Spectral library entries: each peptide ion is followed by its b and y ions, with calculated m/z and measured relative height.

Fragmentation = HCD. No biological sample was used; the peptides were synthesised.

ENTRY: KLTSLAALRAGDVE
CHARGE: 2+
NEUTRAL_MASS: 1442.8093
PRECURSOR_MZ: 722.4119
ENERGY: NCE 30
| m/z | Abund | annotation |
| --- | --- | --- |
| 1315.722 | 317 | y13 |
| 1296.763 | 12 | b13 |
| 1202.638 | 999 | y12 |
| 1197.695 | 35 | b12 |
| 1101.590 | 411 | y11 |
| 1014.558 | 270 | y10 |
| 954.609 | 47 | b9 |
| 901.474 | 834 | y9 |
| 830.437 | 458 | y8 |
| 798.508 | 47 | b8 |
| 759.400 | 223 | y7 |
| 685.424 | 59 | b7 |
| 658.364 | 12 | y13^2 |
| 648.885 | 270 | b13^2 |
| 646.315 | 165 | y6 |
| 614.387 | 106 | b6 |
| 599.351 | 505 | b12^2 |
| 543.350 | 200 | b5 |
| 541.838 | 24 | b11^2 |
| 513.327 | 24 | b10^2 |
| 490.214 | 35 | y5 |
| 477.808 | 35 | b9^2 |
| 430.266 | 71 | b4 |
| 343.234 | 117 | b3 |
| 247.129 | 71 | y2 |
| 242.186 | 353 | b2 |
| 148.060 | 71 | y1 |

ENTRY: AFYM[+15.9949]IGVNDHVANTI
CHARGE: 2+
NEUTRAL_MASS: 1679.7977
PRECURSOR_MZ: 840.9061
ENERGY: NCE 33
| m/z | Abund | annotation |
| --- | --- | --- |
| 1462.699 | 40 | y13 |
| 1334.620 | 30 | b12 |
| 1299.636 | 90 | y12 |
| 1263.583 | 40 | b11 |
| 1164.514 | 40 | b10 |
| 1152.601 | 310 | y11 |
| 1039.517 | 629 | y10 |
| 982.495 | 90 | y9 |
| 883.427 | 140 | y8 |
| 769.384 | 60 | y7 |
| 699.317 | 40 | b6 |
| 654.357 | 150 | y6 |
| 642.296 | 70 | b5 |
| 529.212 | 579 | b4 |
| 517.298 | 30 | y5 |
| 382.176 | 999 | b3 |
| 347.193 | 30 | y3 |
| 219.113 | 579 | b2 |
| 132.102 | 50 | y1 |

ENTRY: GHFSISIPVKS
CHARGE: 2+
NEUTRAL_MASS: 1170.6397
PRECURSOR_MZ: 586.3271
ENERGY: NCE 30
| m/z | Abund | annotation |
| --- | --- | --- |
| 977.567 | 420 | y9 |
| 938.509 | 160 | b9 |
| 839.441 | 40 | b8 |
| 830.498 | 260 | y8 |
| 742.388 | 260 | b7 |
| 629.304 | 180 | b6 |
| 557.816 | 70 | y10^2 |
| 543.350 | 40 | y5 |
| 542.272 | 120 | b5 |
| 533.806 | 30 | b10^2 |
| 430.266 | 829 | y4 |
| 429.188 | 120 | b4 |
| 420.224 | 50 | b8^2 |
| 342.156 | 380 | b3 |
| 333.213 | 40 | y3 |
| 234.145 | 609 | y2 |
| 195.088 | 999 | b2 |
| 106.050 | 40 | y1 |

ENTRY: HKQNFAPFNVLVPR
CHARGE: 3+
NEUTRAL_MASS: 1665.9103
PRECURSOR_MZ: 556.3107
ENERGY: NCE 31
| m/z | Abund | annotation |
| --- | --- | --- |
| 1084.532 | 50 | b9 |
| 1012.594 | 40 | y9 |
| 970.489 | 40 | b8 |
| 941.557 | 919 | y8 |
| 844.504 | 280 | y7 |
| 823.421 | 20 | b7 |
| 726.368 | 460 | b6 |
| 697.436 | 779 | y6 |
| 655.331 | 80 | b5 |
| 592.304 | 100 | b10^2 |
| 583.393 | 410 | y5 |
| 542.770 | 200 | b9^2 |
| 508.263 | 50 | b4 |
| 506.801 | 30 | y9^2 |
| 485.748 | 100 | b8^2 |
| 484.324 | 999 | y4 |
| 471.282 | 380 | y8^2 |
| 412.214 | 170 | b7^2 |
| 394.220 | 40 | b3 |
| 371.240 | 330 | y3 |
| 363.688 | 170 | b6^2 |
| 328.169 | 20 | b5^2 |
| 272.172 | 240 | y2 |
| 266.161 | 70 | b2 |
| 186.124 | 60 | y3^2 |
| 175.119 | 100 | y1 |

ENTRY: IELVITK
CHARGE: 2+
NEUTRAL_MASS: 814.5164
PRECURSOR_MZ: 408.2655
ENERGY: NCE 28
| m/z | Abund | annotation |
| --- | --- | --- |
| 702.440 | 909 | y6 |
| 573.397 | 999 | y5 |
| 460.313 | 200 | y4 |
| 455.286 | 50 | b4 |
| 361.245 | 330 | y3 |
| 356.218 | 70 | b3 |
| 248.160 | 400 | y2 |
| 243.134 | 579 | b2 |
| 147.113 | 80 | y1 |

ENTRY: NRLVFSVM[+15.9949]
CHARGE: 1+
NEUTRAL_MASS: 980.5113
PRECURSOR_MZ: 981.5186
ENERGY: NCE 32
| m/z | Abund | annotation |
| --- | --- | --- |
| 816.473 | 999 | b7 |
| 717.404 | 320 | b6 |
| 630.372 | 120 | b5 |
| 499.222 | 160 | y4 |
| 483.304 | 190 | b4 |
| 384.235 | 160 | b3 |
| 271.151 | 280 | b2 |
| 265.122 | 150 | y2 |
| 166.053 | 130 | y1 |

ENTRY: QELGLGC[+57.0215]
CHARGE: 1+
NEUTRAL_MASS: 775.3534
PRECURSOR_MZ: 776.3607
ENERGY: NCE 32
| m/z | Abund | annotation |
| --- | --- | --- |
| 519.260 | 300 | y5 |
| 428.214 | 325 | b4 |
| 371.193 | 337 | b3 |
| 258.108 | 687 | b2 |
| 236.070 | 999 | y2 |
| 179.048 | 475 | y1 |

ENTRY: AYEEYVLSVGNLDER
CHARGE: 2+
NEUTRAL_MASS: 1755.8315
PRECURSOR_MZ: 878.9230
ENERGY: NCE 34
| m/z | Abund | annotation |
| --- | --- | --- |
| 1522.738 | 60 | y13 |
| 1393.696 | 110 | y12 |
| 1264.653 | 280 | y11 |
| 1101.590 | 480 | y10 |
| 1002.521 | 999 | y9 |
| 889.437 | 959 | y8 |
| 802.405 | 310 | y7 |
| 755.325 | 40 | b6 |
| 703.337 | 699 | y6 |
| 656.256 | 90 | b5 |
| 646.315 | 90 | y5 |
| 532.273 | 20 | y4 |
| 493.193 | 220 | b4 |
| 419.188 | 80 | y3 |
| 364.150 | 220 | b3 |
| 304.162 | 879 | y2 |
| 235.108 | 390 | b2 |
| 175.119 | 250 | y1 |

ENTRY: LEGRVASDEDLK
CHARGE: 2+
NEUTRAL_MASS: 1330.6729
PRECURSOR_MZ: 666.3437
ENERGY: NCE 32
| m/z | Abund | annotation |
| --- | --- | --- |
| 1185.575 | 200 | b11 |
| 1089.553 | 20 | y10 |
| 1072.491 | 999 | b10 |
| 957.464 | 80 | b9 |
| 876.431 | 30 | y8 |
| 828.421 | 270 | b8 |
| 777.362 | 20 | y7 |
| 713.394 | 20 | b7 |
| 706.325 | 30 | y6 |
| 626.362 | 40 | b6 |
| 609.802 | 30 | y11^2 |
| 555.325 | 20 | b5 |
| 545.280 | 260 | y10^2 |
| 536.749 | 110 | b10^2 |
| 504.266 | 120 | y4 |
| 479.235 | 20 | b9^2 |
| 456.257 | 40 | b4 |
| 375.224 | 60 | y3 |
| 260.197 | 589 | y2 |
| 243.134 | 40 | b2 |
| 147.113 | 320 | y1 |

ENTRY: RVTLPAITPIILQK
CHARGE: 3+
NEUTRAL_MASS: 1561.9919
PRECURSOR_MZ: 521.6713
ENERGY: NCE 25
| m/z | Abund | annotation |
| --- | --- | --- |
| 996.645 | 20 | y9 |
| 925.608 | 50 | y8 |
| 852.530 | 210 | b8 |
| 812.524 | 320 | y7 |
| 751.482 | 500 | b7 |
| 711.476 | 999 | y6 |
| 638.398 | 789 | b6 |
| 614.424 | 60 | y5 |
| 547.353 | 40 | y10^2 |
| 501.340 | 80 | y4 |
| 470.309 | 170 | b4 |
| 426.769 | 440 | b8^2 |
| 406.766 | 290 | y7^2 |
| 388.255 | 40 | y3 |
| 376.245 | 120 | b7^2 |
| 356.242 | 509 | y6^2 |
| 319.703 | 60 | b6^2 |
| 284.184 | 80 | b5^2 |
| 275.171 | 20 | y2 |
| 147.113 | 20 | y1 |

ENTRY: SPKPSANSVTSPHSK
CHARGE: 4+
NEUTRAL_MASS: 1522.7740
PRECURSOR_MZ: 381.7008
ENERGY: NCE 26
| m/z | Abund | annotation |
| --- | --- | --- |
| 842.437 | 30 | y8 |
| 769.384 | 60 | b8 |
| 755.405 | 80 | y7 |
| 682.352 | 130 | b7 |
| 656.336 | 999 | y6 |
| 606.304 | 50 | y12^2 |
| 568.309 | 420 | b6 |
| 555.289 | 330 | y5 |
| 497.272 | 190 | b5 |
| 478.743 | 20 | y9^2 |
| 468.257 | 779 | y4 |
| 447.237 | 40 | y13^3 |
| 421.722 | 60 | y8^2 |
| 410.240 | 20 | b4 |
| 385.196 | 40 | b8^2 |
| 378.206 | 70 | y7^2 |
| 371.204 | 230 | y3 |
| 341.680 | 70 | b7^2 |
| 328.672 | 290 | y6^2 |
| 313.187 | 110 | b3 |
| 284.658 | 20 | b6^2 |
| 278.148 | 100 | y5^2 |
| 249.140 | 30 | b5^2 |
| 234.632 | 130 | y4^2 |
| 234.145 | 140 | y2 |
| 185.092 | 120 | b2 |
| 157.097 | 150 | b3^2 |
| 147.113 | 30 | y1 |

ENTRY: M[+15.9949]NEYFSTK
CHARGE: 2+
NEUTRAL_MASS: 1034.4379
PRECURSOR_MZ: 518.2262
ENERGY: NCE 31
| m/z | Abund | annotation |
| --- | --- | --- |
| 888.410 | 450 | y7 |
| 788.292 | 20 | b6 |
| 774.367 | 649 | y6 |
| 645.324 | 999 | y5 |
| 554.192 | 100 | b4 |
| 482.261 | 899 | y4 |
| 391.128 | 350 | b3 |
| 335.193 | 979 | y3 |
| 262.086 | 539 | b2 |
| 248.160 | 390 | y2 |
| 147.113 | 440 | y1 |